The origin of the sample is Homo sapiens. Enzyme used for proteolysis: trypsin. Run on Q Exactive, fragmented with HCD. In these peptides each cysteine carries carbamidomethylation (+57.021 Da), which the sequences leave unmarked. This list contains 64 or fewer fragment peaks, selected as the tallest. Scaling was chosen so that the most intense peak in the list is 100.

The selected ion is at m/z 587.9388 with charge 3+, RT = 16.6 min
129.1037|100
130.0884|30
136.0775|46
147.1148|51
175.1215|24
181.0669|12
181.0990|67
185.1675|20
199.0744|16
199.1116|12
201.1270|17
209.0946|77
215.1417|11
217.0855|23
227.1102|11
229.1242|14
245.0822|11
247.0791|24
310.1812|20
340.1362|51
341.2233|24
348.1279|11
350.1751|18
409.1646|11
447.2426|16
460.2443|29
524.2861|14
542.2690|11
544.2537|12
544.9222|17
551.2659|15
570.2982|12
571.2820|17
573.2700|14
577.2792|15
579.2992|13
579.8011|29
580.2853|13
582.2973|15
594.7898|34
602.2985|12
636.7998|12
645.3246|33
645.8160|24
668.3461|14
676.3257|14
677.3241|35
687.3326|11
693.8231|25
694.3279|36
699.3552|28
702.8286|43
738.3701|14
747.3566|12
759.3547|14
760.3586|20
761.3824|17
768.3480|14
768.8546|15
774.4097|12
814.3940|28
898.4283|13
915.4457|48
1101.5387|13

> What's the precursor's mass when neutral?
Neutral mass: 1760.795 Da; formula: (m/z − 1.00728) × 3.

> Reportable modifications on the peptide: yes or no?
Nope.

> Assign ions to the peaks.
ion	m/z
y1-H2O	129.1037
b2-H2O	209.0946
b3-H2O	340.1362
y1	147.1148
y7	915.4457
immonium Y	136.0775
y12^2	702.8286
y12-NH3^2	694.3279
y5	677.3241
y10^2	594.7898
y11^2	645.3246
y1-NH3	130.0884
y6	814.3940
y12-H2O^2	693.8231
y2	310.1812
y14^3	544.9222
y3	447.2426
y13^2 isotope	768.8546
y9^2	551.2659
y13-H2O^2	759.3547
y13^2	768.3480
y9	1101.5387
y7-NH3	898.4283
y11-NH3^2	636.7998
a2	199.1116
internal MDT	348.1279
y9-H2O^2	542.2690

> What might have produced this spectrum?
EPMDTSSVTHTEHYK - almost certain